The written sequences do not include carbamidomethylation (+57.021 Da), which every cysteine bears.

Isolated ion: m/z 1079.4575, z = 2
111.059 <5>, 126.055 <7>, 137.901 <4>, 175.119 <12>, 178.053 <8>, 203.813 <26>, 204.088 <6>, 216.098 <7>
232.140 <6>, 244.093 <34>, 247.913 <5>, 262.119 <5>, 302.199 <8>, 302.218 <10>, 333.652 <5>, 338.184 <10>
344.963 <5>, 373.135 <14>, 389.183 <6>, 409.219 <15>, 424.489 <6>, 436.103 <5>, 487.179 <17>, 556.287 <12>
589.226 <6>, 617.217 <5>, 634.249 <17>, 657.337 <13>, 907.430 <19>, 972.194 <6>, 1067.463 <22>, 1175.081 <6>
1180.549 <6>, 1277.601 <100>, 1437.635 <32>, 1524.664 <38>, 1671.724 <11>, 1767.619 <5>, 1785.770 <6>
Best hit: NEENFSCPLCSYTFAYR
Conf.: 99%
Alternative assignments: none close
Molecular formula: C94H132N24O31S2; Share of listed intensity explained: 75%; Bond coverage: 14 of 16; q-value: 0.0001; Taxon: Homo sapiens
Identified fragments: y1 at 175.119, y2 at 338.184, y3 at 409.219, y4 at 556.287, y5 at 657.337, y7 at 907.430, y8 at 1067.463, y9 at 1180.549, y10 at 1277.601, y11 at 1437.635, y12 at 1524.664, y13 at 1671.724, y14 at 1785.770, b2 at 244.093, b3 at 373.135, b4 at 487.179, b5 at 634.249, b5-NH3 at 617.217, a2 at 216.098, int. NF at 262.119

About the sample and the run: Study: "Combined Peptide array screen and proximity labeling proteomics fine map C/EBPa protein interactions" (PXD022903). The material is from Homo sapiens. Conditions of this sample: strain: NB4; material: cells; extract: neutravidin pulldown of biotinylated proteins; method: BioID, label-free DDA, Q Exactive HF-X. Proteolysis was carried out with trypsin. MS/MS fragmentation: HCD.